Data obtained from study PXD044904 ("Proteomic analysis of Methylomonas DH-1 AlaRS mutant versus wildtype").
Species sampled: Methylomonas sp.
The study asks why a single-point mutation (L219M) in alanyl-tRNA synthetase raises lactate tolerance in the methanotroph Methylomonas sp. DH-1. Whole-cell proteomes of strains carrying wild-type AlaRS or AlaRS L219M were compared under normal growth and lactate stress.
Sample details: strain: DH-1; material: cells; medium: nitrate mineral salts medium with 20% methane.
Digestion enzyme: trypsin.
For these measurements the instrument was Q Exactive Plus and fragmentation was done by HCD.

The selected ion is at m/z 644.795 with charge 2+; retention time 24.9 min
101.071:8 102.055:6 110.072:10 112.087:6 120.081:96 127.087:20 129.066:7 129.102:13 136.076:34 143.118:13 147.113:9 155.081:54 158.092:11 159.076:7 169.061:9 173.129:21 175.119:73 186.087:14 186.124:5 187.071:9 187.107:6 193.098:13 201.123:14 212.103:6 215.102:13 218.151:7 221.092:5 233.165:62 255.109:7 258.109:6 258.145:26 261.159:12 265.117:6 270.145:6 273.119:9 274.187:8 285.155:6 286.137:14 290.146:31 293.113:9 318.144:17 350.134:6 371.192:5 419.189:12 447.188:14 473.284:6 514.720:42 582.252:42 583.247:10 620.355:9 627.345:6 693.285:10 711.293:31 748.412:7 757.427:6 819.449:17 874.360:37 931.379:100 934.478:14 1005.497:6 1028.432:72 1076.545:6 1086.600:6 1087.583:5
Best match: FLPGYEYEDR
Estimated confidence: confident
Alternative assignments: none found
Molecular formula: C60H81N13O19 | Share of listed intensity explained: 71% | Cleavages seen: 8 of 9 | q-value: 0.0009 | Protein match: PPi-type phosphoenolpyruvate carboxykinase lobe 2 domain-containing protein (A1356_06190, A0AA91DF66) | Position in protein: 535-544 | Precursor neutral mass: 1287.575 Da
Fragment annotation:
101.071 8 n/a
102.055 6 imm(E)
110.072 10 n/a
112.087 6 imm(R-NH3)
120.081 96 imm(F)
127.087 20 PG-CO internal
129.066 7 n/a
129.102 13 n/a
136.076 34 imm(Y)
143.118 13 n/a
147.113 9 n/a
155.081 54 PG internal
158.092 11 y1-NH3
159.076 7 n/a
169.061 9 n/a
173.129 21 n/a
175.119 73 y1
186.087 14 n/a
186.124 5 n/a
187.071 9 n/a
187.107 6 n/a
193.098 13 GY-CO internal
201.123 14 n/a
212.103 6 n/a
215.102 13 n/a
218.151 7 n/a
221.092 5 GY internal
233.165 62 a2
255.109 7 n/a
258.109 6 n/a
258.145 26 n/a
261.159 12 b2
265.117 6 YE-CO internal
270.145 6 n/a
273.119 9 y2-NH3
274.187 8 n/a
285.155 6 n/a
286.137 14 n/a
290.146 31 y2
293.113 9 YE internal
318.144 17 PGY internal
350.134 6 GYE internal
371.192 5 n/a
419.189 12 y3
447.188 14 PGYE internal
473.284 6 n/a
514.720 42 y8^2+
582.252 42 y4
583.247 10 n/a
620.355 9 n/a
627.345 6 n/a
693.285 10 y5-H2O
711.293 31 y5
748.412 7 n/a
757.427 6 n/a
819.449 17 n/a
874.360 37 y6
931.379 100 y7
934.478 14 n/a
1005.497 6 n/a
1028.432 72 y8
1076.545 6 n/a
1086.600 6 n/a
1087.583 5 n/a